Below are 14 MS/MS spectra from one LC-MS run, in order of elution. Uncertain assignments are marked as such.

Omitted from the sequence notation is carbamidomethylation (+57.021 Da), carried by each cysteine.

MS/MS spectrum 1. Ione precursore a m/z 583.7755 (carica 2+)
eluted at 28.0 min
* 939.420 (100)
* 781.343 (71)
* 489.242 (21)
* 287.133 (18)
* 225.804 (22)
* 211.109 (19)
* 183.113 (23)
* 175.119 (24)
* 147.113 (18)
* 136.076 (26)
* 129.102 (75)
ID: LNSAYEDAQR, probability 0.90
Precursor error: +0.1 ppm
Intensity explained: 63%
Order not fixed by the main ion series: L1-N2, S3-A4, Y5-E6, D7-Q9
Labelled peaks: 175.119 -> y_1 +R, 489.242 -> y_4 +DAQ, 781.343 -> y_6 +YE, 939.420 -> y_8 +SA, 211.109 -> b_2-NH3, 136.076 -> immonium Y

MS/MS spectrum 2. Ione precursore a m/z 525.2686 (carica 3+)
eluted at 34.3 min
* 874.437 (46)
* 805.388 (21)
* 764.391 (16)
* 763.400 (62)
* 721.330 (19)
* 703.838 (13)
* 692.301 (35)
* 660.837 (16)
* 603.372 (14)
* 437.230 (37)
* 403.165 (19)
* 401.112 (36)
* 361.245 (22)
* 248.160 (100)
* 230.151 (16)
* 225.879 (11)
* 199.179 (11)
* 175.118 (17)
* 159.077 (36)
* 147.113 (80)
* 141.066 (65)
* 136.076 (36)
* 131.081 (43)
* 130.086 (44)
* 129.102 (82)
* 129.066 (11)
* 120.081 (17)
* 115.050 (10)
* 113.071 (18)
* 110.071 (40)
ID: unassigned

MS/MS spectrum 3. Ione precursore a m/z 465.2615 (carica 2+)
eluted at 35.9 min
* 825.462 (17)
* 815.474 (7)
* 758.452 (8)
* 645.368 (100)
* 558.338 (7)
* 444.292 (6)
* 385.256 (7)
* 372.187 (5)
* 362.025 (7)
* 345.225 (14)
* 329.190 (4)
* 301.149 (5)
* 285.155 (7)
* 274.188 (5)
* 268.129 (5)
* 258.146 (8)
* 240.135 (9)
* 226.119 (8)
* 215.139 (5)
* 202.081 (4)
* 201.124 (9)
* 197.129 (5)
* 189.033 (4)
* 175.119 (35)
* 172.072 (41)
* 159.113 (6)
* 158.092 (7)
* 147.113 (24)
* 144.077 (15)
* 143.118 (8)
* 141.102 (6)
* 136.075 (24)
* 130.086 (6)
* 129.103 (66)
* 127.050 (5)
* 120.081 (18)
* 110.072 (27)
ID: NGLTQLQR, probability 0.75 or none of these, probability 0.25
Labelled peaks: 175.119 -> y_1 +R, 645.368 -> y_5, 758.452 -> y_6 +L, 815.474 -> y_7 +G, 172.072 -> b_2 +NG, 285.155 -> b_3 +L, 158.092 -> y_1-NH3, 268.129 -> b_3-NH3, 144.077 -> a_2, 197.129 -> internal-LT-H2O, 215.139 -> internal-LT

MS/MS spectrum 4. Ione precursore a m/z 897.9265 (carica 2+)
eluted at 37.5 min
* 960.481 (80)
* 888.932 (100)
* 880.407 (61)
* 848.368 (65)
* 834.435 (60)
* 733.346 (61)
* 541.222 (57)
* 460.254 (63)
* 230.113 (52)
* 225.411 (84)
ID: QTDVDYLNEEKGQQK, probability 0.60 or none of these, probability 0.40
Labelled peaks: 460.254 -> y_4, 960.481 -> y_8, 230.113 -> b_2 +QT, 541.222 -> b_5-H2O, 888.932 -> p-H2O²⁺

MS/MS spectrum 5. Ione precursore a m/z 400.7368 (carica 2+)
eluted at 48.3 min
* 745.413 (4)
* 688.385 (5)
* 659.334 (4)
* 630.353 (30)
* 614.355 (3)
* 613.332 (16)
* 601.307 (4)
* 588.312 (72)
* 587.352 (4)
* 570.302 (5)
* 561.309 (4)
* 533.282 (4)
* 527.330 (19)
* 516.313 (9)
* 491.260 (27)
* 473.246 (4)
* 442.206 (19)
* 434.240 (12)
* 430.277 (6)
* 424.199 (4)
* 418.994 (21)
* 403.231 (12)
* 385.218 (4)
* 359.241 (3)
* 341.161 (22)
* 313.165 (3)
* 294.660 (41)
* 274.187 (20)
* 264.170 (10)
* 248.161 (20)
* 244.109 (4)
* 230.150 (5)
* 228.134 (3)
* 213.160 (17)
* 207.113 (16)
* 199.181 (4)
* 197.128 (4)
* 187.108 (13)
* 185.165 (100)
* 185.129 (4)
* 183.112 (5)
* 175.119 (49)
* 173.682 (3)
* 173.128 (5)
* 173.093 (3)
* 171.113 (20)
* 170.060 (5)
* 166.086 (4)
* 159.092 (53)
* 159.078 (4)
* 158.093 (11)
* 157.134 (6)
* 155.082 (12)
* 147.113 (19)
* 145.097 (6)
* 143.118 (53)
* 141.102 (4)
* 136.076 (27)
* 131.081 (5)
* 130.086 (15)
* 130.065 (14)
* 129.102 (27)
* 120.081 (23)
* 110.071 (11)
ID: GLNIEVR, probability 0.85 or LVPGWTK, probability 0.10
Different peptides fit this precursor.
Precursor error: +4.8 ppm
Intensity explained: 23%
Order not fixed by the main ion series: G1-L2
Labelled peaks, taking the likeliest candidate: 175.119 -> y_1 +R, 274.187 -> y_2 +V, 403.231 -> y_3 +E, 516.313 -> y_4 +I, 630.353 -> y_5 +N, 171.113 -> b_2 +GL, 158.093 -> y_1-NH3, 385.218 -> y_3-H2O, 613.332 -> y_5-NH3, 143.118 -> a_2

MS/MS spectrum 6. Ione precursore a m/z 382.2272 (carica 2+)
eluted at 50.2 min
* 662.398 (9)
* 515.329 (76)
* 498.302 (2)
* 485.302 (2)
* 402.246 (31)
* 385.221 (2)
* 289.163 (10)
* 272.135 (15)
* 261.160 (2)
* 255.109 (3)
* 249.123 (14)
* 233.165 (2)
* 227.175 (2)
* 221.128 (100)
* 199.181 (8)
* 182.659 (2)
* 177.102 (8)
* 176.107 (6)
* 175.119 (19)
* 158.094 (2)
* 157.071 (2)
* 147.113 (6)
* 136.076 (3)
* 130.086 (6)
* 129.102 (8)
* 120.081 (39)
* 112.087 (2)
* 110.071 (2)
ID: unassigned

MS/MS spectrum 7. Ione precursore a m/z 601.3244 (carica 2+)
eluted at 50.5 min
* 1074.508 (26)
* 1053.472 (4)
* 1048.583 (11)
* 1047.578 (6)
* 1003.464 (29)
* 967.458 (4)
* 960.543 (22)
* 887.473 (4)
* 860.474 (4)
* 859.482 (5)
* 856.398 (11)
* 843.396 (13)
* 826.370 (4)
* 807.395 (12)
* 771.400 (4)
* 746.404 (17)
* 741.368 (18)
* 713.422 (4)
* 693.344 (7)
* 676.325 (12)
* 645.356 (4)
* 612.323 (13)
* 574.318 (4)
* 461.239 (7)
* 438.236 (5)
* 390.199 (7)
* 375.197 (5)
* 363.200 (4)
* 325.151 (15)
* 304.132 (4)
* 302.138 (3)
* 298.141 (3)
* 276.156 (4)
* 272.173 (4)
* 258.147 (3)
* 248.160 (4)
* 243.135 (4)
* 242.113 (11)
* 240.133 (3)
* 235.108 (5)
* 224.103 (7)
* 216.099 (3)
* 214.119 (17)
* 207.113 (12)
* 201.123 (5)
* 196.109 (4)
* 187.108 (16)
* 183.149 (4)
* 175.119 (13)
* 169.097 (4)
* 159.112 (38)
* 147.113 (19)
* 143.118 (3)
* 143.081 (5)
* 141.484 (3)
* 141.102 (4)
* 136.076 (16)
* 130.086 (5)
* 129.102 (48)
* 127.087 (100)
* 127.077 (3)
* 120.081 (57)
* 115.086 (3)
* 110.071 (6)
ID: unassigned

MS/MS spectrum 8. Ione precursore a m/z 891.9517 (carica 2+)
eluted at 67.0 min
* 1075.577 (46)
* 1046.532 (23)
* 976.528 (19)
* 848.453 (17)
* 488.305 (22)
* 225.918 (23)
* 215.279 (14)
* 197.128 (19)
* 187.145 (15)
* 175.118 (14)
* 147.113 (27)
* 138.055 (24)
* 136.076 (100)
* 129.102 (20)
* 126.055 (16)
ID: LTYSNEVQCTVLEVK, probability 0.90
Precursor error: +1.1 ppm
Intensity explained: 71%
Order not fixed by the main ion series: L1-E6, C9-V11, L12-V14
Labelled peaks: 147.113 -> y_1 +K, 488.305 -> y_4 +LEV, 848.453 -> y_7 +CTV, 976.528 -> y_8 +Q, 1075.577 -> y_9 +V, 129.102 -> y_1-H2O, 197.128 -> b_2-H2O, 187.145 -> a_2, 136.076 -> immonium Y

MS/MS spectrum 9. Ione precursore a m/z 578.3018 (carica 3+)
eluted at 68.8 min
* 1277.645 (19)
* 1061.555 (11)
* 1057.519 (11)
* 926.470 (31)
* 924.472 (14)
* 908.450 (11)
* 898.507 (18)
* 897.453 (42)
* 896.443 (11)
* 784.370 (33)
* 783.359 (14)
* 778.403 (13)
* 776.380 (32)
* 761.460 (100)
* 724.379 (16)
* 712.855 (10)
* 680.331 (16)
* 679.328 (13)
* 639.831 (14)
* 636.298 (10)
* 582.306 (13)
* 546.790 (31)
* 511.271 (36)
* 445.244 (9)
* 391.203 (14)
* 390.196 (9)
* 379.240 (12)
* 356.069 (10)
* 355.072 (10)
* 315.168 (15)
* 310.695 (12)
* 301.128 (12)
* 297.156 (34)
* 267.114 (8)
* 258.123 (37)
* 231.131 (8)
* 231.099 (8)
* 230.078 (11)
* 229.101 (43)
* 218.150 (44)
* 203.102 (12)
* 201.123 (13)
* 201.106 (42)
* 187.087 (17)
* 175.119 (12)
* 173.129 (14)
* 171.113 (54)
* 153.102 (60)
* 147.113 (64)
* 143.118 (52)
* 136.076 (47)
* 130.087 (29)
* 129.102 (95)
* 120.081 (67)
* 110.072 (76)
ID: LGDGISEYHPISFVAK, probability 0.90
Precursor error: +0.2 ppm
Intensity explained: 54%
Order not fixed by the main ion series: L1-G2, G4-I5, S6-Y8, P10-V14
Labelled peaks: 147.113 -> y_1 +K, 218.150 -> y_2 +A, 761.460 -> y_7, 898.507 -> y_8 +H, 1277.645 -> y_11 +SEY, 724.379 -> y_13²⁺ +GI, 171.113 -> b_2 +LG, 129.102 -> y_1-H2O, 130.087 -> y_1-NH3, 201.123 -> y_2-NH3, 153.102 -> b_2-H2O, 143.118 -> a_2, 230.078 -> internal-GDG, 301.128 -> internal-YH, 445.244 -> internal-PISF, 110.072 -> immonium H, 120.081 -> immonium F, 136.076 -> immonium Y

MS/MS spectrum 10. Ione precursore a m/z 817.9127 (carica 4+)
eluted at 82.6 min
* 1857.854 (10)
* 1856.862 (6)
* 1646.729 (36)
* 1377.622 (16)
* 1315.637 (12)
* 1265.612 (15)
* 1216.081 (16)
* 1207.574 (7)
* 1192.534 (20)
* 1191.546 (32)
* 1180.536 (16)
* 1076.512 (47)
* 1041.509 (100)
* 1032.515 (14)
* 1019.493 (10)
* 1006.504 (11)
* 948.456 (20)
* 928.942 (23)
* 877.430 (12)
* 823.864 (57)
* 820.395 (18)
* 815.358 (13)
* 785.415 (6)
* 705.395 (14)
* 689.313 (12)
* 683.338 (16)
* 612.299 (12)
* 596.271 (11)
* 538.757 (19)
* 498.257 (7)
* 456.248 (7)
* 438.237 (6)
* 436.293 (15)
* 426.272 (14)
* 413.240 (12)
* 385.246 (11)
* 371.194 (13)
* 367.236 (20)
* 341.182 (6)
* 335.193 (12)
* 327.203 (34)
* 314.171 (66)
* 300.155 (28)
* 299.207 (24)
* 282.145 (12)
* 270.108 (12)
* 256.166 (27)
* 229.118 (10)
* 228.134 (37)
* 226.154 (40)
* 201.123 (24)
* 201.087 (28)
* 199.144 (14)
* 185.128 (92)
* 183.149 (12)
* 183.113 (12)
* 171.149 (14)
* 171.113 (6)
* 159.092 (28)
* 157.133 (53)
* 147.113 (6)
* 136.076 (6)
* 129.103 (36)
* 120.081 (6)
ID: no confident match

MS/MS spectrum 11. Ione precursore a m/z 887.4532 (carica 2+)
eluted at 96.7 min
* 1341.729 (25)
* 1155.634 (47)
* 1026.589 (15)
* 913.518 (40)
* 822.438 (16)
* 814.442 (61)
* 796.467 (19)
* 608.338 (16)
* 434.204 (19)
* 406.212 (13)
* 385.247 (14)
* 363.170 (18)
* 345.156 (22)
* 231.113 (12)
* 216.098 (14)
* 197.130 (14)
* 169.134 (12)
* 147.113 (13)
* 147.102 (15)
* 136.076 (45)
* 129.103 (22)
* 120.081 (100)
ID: unidentified

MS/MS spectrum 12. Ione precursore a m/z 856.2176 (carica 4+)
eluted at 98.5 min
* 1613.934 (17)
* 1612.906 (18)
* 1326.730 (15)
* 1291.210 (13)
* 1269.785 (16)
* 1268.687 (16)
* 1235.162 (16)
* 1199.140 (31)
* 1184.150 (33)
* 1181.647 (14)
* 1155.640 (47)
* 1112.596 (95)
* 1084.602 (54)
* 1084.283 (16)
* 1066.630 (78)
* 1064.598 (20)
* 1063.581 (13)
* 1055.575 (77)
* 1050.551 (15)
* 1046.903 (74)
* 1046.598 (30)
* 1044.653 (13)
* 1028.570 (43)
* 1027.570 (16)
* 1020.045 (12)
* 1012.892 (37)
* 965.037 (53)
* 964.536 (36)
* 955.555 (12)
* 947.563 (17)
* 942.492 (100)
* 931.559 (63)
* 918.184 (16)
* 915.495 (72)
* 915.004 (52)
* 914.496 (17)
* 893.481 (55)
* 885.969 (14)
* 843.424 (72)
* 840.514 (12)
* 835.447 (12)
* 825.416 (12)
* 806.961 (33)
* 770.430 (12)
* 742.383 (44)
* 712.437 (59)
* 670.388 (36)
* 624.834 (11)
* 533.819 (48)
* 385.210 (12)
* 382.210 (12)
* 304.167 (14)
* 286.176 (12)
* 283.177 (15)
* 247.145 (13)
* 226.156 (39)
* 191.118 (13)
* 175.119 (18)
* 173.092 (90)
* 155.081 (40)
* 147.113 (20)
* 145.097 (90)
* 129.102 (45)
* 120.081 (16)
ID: unknown

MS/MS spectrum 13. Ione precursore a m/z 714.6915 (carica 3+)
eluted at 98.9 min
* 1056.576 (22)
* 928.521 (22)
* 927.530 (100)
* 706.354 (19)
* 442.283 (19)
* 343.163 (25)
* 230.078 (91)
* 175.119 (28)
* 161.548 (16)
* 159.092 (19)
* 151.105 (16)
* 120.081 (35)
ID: DNLLEEMLQEPDEVALKR, probability 0.90
Precursor error: -6.9 ppm
Intensity explained: 64%
Order not fixed by the main ion series: D1-N2, L4-Q9, P11-K17
Labelled peaks: 175.119 -> y_1 +R, 927.530 -> y_8, 1056.576 -> y_9 +E, 230.078 -> b_2 +DN, 343.163 -> b_3 +L

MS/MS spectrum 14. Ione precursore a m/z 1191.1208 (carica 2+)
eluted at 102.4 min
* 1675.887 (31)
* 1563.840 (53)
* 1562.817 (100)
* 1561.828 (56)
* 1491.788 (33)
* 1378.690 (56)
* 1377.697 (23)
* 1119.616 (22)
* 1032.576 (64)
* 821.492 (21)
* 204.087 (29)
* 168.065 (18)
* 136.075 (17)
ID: no peptide assigned

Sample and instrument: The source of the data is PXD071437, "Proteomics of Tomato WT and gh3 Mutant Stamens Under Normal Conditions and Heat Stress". Taxonomy: Solanum lycopersicum. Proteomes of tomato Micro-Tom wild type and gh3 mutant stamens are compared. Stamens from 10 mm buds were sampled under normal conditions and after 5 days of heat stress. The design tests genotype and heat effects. Experimental condition: strain: Micro-Tom; material: stamens from 10 mm floral buds. Proteins were proteolysed with trypsin. Acquisition was done on Q Exactive.